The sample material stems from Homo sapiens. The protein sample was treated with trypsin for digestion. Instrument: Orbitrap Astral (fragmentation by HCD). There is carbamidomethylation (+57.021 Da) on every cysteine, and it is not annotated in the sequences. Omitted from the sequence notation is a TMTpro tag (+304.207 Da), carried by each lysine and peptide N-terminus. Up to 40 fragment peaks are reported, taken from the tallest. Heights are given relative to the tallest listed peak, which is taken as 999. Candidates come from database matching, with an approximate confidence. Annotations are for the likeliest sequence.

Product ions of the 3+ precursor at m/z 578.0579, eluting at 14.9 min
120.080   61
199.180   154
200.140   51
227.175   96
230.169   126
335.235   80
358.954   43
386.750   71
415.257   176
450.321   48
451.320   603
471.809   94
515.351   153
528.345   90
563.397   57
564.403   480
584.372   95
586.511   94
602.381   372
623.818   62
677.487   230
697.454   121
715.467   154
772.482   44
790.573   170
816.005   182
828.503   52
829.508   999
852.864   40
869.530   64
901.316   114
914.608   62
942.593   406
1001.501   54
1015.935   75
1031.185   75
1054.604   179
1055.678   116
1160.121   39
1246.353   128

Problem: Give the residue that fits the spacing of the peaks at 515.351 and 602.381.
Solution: The step is 87.030; serine (S) has residue mass 87.032 and matches it.

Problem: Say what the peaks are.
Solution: 451.32 is y(1), 564.40 is y(2), 677.49 is y(3), 790.57 is y(4), 515.35 is b(2), 602.38 is b(3), 715.47 is b(4), 772.48 is b(5), 829.51 is b(6), 942.59 is b(7), 1055.68 is b(8), 584.37 is b(3)-H2O, 697.45 is b(4)-H2O, 199.18 is internal II-CO, 227.18 is internal II

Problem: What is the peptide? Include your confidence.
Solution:
  PLSIGGIIILK - very strong, 99%

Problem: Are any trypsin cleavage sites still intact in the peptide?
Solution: Zero.

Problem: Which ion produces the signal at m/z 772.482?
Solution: The m/z 772.482 peak is b(5), meaning the first 5 residues (PLSIG), charge 1+.

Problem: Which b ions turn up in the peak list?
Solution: b2, b3, b4, b5, b6, b7 and b8.